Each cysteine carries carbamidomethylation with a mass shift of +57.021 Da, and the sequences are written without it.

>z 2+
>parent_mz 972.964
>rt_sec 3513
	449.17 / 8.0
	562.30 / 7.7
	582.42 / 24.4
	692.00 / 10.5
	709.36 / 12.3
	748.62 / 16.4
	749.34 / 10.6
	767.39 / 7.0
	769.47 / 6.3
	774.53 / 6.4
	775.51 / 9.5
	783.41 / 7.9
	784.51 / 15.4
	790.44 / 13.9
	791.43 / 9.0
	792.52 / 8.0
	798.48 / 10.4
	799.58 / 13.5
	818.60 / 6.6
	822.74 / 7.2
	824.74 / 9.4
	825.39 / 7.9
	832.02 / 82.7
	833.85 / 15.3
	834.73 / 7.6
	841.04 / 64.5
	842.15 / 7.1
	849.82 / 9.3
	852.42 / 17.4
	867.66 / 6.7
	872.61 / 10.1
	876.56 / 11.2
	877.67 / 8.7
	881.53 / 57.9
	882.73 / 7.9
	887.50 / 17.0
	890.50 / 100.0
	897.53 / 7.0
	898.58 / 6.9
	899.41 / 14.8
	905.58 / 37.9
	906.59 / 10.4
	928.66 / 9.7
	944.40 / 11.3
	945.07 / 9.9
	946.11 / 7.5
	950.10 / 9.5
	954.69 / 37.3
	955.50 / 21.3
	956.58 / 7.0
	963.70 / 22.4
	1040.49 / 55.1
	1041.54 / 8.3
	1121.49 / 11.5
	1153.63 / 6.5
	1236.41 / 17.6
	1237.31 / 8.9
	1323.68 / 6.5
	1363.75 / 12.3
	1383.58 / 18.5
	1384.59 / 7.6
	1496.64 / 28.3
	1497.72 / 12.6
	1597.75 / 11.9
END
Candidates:
#1 LGSTSYHDFLDFLTTVE	0.99
Modifications: none | Chemical formula: C89H129N19O30 | Monoisotopic mass: 1943.9153 Da | Intensity explained: 32% | Measured neutral mass: 1943.913 Da | Peptide ends: one end was not made by the enzyme
Annotation:
449.17 → y_4
562.30 → y_5
709.36 → y_6
1121.49 → b_10
1236.41 → b_11
1383.58 → b_12
1496.64 → b_13
1597.75 → b_14
799.58 → b_14++
899.41 → b_16++
841.04 → b_15-H2O++
890.50 → b_16-H2O++
1237.31 → b_11 13C
1384.59 → b_12 13C
1497.72 → b_13 13C

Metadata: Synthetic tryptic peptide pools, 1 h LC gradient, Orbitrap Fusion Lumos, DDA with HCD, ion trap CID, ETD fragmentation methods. Recorded for this sample: run type: standard; material: synthetic tryptic peptide pool. Fragmentation type: CID. Fragment masses are of low resolution, good to about 0.5 m/z. The peptides are synthetic standards.